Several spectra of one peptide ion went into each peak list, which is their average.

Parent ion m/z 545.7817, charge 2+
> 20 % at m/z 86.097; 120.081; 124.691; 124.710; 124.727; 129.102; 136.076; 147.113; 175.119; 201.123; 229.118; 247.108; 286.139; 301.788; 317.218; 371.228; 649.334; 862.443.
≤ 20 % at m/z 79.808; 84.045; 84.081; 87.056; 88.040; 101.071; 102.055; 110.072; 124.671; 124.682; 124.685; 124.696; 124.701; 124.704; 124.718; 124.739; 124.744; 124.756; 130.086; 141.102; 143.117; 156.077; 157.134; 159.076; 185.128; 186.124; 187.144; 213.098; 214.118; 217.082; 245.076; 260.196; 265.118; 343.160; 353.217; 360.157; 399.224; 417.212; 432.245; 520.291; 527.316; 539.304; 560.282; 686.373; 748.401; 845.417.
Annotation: [(175.119, "y1 +R"), (520.291, "y4 +TIM"), (649.334, "y5 +E"), (748.401, "y6 +V"), (862.443, "y7 +N"), (229.118, "b2 +DI"), (343.160, "b3 +N"), (845.417, "y7-NH3"), (88.040, "a1"), (201.123, "a2"), (84.045, "imm(E-H2O)"), (86.097, "imm(L/I)"), (87.056, "imm(N)"), (102.055, "imm(E)")]
Candidate sequences: {"DINVETIMR": "almost certain, 99%"}
Formula: C45H79N13O16S; Bonds covered: 5 of 8; Protein: Autoinducer 2 import ATP-binding protein LsrA (lsrA, P77257); Location: 490-498; Species: Escherichia coli

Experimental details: The sample under study is from Escherichia coli. Fragmentation | HCD.